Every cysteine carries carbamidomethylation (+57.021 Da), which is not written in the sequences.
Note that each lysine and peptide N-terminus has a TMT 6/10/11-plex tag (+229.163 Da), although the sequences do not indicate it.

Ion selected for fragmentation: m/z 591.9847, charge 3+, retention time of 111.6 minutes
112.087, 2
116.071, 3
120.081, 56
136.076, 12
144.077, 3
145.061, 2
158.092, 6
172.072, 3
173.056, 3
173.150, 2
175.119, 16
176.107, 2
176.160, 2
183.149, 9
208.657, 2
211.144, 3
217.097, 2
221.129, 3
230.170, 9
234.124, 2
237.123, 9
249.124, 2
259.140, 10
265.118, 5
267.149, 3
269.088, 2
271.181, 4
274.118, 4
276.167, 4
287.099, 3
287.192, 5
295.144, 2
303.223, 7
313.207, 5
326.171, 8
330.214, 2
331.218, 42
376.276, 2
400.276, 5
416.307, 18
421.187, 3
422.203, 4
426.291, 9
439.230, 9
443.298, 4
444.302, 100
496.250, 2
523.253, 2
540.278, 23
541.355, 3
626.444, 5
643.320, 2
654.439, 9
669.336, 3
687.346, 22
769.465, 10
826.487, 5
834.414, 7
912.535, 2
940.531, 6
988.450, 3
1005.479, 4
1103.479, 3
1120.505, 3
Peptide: TIPIDGNFFTYTR, probability 99%
Mods: only the fixed ones
Molecular formula: C80[13C]4H125N18[15N]O23
Share of listed intensity explained: 90%
Bonds covered: 12 of 12
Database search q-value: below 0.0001
Annotated peaks:
imm. R-NH3 112.087
imm. F 120.081
imm. Y 136.076
int. GN-CO 144.077
int. DG-CO 145.061
y1-NH3 158.092
int. GN 172.072
int. DG 173.056
y1 175.119
int. IP-CO 183.149
int. IP 211.144
int. FT-CO 221.129
whole tag 230.170
int. TY-CO 237.123
int. FT 249.124
y2-NH3 259.140
int. TY 265.118
int. FF-CO 267.149
y2 276.167
int. DGN 287.099
int. FF 295.144
a1 303.223
int. PID 326.171
b1 331.218
a2 416.307
y3-NH3 422.203
b2-H2O 426.291
y3 439.230
b2 444.302
y4-NH3 523.253
y4 540.278
b3 541.355
a4 626.444
b4 654.439
y5-H2O 669.336
y5 687.346
b5 769.465
b6 826.487
y6 834.414
a7 912.535
b7 940.531
y8-NH3 988.450
y8 1005.479
y9-NH3 1103.479
y9 1120.505

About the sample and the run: Origin (species): Homo sapiens. Recorded for this sample: run type: fraction series; material: cells; fraction: 6. For digestion, trypsin was used. The fragmentation method was HCD, and the measurements were made on Q Exactive HF.